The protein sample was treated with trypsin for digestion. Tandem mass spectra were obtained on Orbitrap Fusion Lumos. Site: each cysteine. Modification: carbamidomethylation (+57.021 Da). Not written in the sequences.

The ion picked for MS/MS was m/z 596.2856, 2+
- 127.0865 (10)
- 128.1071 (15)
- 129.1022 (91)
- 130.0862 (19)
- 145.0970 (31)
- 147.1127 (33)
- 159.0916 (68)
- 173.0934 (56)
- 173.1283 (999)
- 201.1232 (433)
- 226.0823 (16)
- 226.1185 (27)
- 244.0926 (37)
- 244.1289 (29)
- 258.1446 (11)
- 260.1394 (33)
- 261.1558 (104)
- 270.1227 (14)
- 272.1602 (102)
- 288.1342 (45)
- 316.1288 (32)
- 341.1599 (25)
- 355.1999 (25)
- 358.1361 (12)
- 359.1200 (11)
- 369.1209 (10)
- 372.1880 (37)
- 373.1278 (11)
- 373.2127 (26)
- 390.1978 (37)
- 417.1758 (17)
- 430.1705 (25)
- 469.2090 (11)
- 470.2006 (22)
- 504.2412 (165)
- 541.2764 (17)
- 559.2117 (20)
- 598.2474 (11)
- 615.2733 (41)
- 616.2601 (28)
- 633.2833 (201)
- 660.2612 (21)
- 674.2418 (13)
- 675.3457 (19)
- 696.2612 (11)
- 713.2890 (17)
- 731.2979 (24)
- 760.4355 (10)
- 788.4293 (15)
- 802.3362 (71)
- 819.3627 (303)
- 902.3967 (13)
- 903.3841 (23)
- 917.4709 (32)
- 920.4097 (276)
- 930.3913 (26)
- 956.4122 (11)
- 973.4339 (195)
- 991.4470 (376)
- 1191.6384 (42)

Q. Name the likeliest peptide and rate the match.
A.
1) SLATWENENK: near certain, 99%

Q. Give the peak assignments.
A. {"147.11": "y1", "261.16": "y2", "390.20": "y3", "504.24": "y4", "633.28": "y5", "819.36": "y6", "920.41": "y7", "991.45": "y8", "201.12": "b2", "272.16": "b3", "129.10": "y1-18", "130.09": "y1-17", "244.13": "y2-17", "372.19": "y3-18", "615.27": "y5-18", "616.26": "y5-17", "802.34": "y6-17", "902.40": "y7-18", "903.38": "y7-17", "973.43": "y8-18", "355.20": "b4-18", "541.28": "b5-18", "173.13": "a2", "145.10": "AT-28 internal", "173.09": "AT internal", "226.08": "EN-18 internal", "244.09": "EN internal", "260.14": "TW-28 internal", "270.12": "TW-18 internal", "288.13": "TW internal", "316.13": "WE internal", "358.14": "NEN internal", "417.18": "TWE internal", "430.17": "WEN internal", "559.21": "WENE internal", "159.09": "imm(W)"}

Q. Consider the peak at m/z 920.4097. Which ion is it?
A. The ion at m/z 920.4097 is y7, corresponding to the last 7 residues (TWENENK), charge 1+.

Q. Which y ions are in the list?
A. y1, y2, y3, y4, y5, y6, y7 and y8.